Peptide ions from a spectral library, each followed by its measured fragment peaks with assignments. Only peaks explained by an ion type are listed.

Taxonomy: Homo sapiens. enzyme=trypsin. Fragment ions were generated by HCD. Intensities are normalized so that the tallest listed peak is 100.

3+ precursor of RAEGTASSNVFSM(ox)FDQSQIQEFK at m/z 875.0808
[120.082,47] Imm-F; [147.114,19] y1; [294.183,21] y2;
[423.226,21] y3; [487.240,56] b10^2; [533.271,15] y4-H2O;
[551.284,43] y4; [586.296,20] b6; [595.787,15] b12-NH3^2;
[664.370,17] y5; [792.436,17] y6; [879.461,43] y7;
[945.476,21] a10; [973.470,100] b10; [1007.534,21] y8;
[1120.544,76] b11; [1122.556,53] y9
P(correct): 0.99

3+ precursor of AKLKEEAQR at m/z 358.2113
[175.120,13] y1; [183.114,6] b2-NH3; [200.141,11] b2;
[242.188,15] internal KL; [285.687,3] b5^2; [286.153,6] y2-NH3;
[295.215,3] b3-H2O; [303.180,16] y2; [313.226,4] b3;
[334.531,10] y8^3; [352.206,4] p-H2O^3; [352.539,12] p-NH3^3;
[371.231,7] internal LKE; [372.192,10] y6-NH3^2; [374.217,32] y3;
[380.704,46] y6^2; [428.240,7] y7-H2O^2; [428.736,5] y7-NH3^2;
[437.247,67] y7^2; [485.252,5] y4-H2O; [492.292,6] y8-H2O^2;
[492.784,8] y8-NH3^2; [500.276,2] internal LKEE; [501.294,34] y8^2;
[503.261,34] y4; [614.295,11] y5-H2O; [632.305,100] y5;
[760.401,18] y6; [873.489,8] y7
P(correct): 0.99

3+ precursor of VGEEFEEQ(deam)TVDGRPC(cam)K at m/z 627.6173
[102.055,45] Imm-E; [120.081,27] Imm-F; [129.102,34] a2;
[147.113,15] y1; [157.097,40] b2; [159.076,18] internal GE-CO;
[173.128,19] internal TV-CO; [187.071,40] internal GE; [201.123,17] internal TV;
[241.082,17] internal EE-H2O; [249.124,12] internal EF-CO; [258.142,11] a3;
[259.092,26] internal EE; [277.118,24] internal EF; [286.140,29] b3;
[309.162,15] y5^2; [316.114,26] internal GEE; [366.675,14] y6^2;
[416.210,14] y7^2; [595.779,24] y10^2; [617.319,48] y5;
[651.795,7] y11-NH3^2; [660.302,26] y11^2; [732.345,100] y6;
[733.830,39] y12^2; [734.338,43] y12^2+i; [789.353,20] y13-H2O^2;
[798.349,28] y13^2; [831.415,34] y7; [862.872,14] y14^2;
[863.369,20] y14^2+i; [882.382,15] y15-H2O^2; [891.385,67] y15^2;
[932.455,22] y8; [1061.494,19] y9; [1190.550,12] y10
P(correct): 0.99